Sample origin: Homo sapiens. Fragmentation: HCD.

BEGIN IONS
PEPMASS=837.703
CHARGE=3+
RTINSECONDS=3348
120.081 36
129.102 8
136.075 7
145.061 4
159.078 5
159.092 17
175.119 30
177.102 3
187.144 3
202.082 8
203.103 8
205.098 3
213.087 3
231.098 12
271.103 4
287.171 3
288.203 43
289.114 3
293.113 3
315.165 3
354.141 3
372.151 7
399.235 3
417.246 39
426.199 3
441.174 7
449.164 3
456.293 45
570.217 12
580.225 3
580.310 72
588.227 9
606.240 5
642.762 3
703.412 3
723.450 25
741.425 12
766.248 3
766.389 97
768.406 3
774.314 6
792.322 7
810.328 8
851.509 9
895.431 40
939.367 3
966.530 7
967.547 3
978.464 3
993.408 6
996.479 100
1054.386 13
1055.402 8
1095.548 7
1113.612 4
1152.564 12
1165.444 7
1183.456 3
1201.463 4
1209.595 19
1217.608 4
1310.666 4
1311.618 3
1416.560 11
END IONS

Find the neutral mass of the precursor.
That works out to 2510.087 Da: (m/z − 1.00728) × 3.

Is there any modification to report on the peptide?
No, there is none to report.

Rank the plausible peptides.
- SGGSTSEGFEDFTGGVTEWYELR (confidence 0.99)

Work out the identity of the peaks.
- 120.081: Imm-F
- 136.075: Imm-Y
- 145.061: b2
- 159.078: internal-TG
- 159.092: Imm-W
- 175.119: y1
- 177.102: internal-GF-CO
- 202.082: b3
- 203.103: internal-TE-CO
- 205.098: internal-GF
- 213.087: internal-TE-H2O
- 231.098: internal-TE
- 271.103: b4-H2O
- 288.203: y2
- 289.114: b4
- 293.113: internal-YE
- 315.165: internal-TGGV
- 372.151: b5-H2O
- 399.235: y3-H2O
- 417.246: y3
- 449.164: internal-GFED
- 580.310: y4
- 588.227: b7-H2O
- 606.240: b7
- 766.389: y5
- 792.322: b9-H2O
- 810.328: b9
- 895.431: y6
- 939.367: b10
- 978.464: y7-H2O
- 996.479: y7
- 1054.386: b11
- 1095.548: y8
- 1152.564: y9
- 1183.456: b12-H2O
- 1201.463: b12
- 1209.595: y10
- 1416.560: b15

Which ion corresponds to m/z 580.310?
That peak, m/z 580.310, is y4: the last 4 residues (YELR), charge 1+.

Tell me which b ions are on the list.
b2, b3, b4, b7, b9, b10, b11, b12 and b15.

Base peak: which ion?
The ion y7 gives the peak at m/z 996.479; it corresponds to the last 7 residues (TEWYELR), charge 1+.